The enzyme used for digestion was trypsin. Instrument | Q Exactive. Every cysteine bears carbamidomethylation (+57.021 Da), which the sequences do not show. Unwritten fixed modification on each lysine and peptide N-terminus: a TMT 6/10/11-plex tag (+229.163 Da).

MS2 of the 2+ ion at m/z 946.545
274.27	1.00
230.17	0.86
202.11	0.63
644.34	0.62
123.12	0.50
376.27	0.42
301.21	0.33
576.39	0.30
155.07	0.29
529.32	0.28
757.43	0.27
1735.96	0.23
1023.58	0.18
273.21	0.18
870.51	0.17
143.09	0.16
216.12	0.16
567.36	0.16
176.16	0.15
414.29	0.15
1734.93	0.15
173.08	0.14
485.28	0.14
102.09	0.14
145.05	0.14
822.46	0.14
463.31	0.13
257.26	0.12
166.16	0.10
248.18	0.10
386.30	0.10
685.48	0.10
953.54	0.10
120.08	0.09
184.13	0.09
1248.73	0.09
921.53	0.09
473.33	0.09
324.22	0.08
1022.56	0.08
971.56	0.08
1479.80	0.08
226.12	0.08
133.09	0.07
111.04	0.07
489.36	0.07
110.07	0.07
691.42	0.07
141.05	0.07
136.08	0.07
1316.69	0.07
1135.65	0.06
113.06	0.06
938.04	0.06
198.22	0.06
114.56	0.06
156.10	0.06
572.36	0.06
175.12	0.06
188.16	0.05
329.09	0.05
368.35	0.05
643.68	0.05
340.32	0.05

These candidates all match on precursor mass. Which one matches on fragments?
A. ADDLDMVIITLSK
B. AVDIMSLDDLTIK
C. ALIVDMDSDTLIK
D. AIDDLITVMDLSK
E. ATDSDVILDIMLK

It's D: AIDDLITVMDLSK.

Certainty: firm, 99%
Peaks accounted for: 230.17 [tag ion] | 644.34 [b4] | 376.27 [y1] | 301.21 [b1] | 576.39 [y3] | 529.32 [b3] | 757.43 [b5] | 273.21 [a1] | 870.51 [b6] | 414.29 [b2] | 822.46 [y5] | 463.31 [y2] | 386.30 [a2] | 953.54 [b7-H2O] | 1248.73 [y9] | 921.53 [y6] | 1022.56 [y7] | 971.56 [b7] | 691.42 [y4] | 1316.69 [b10] | 1135.65 [y8]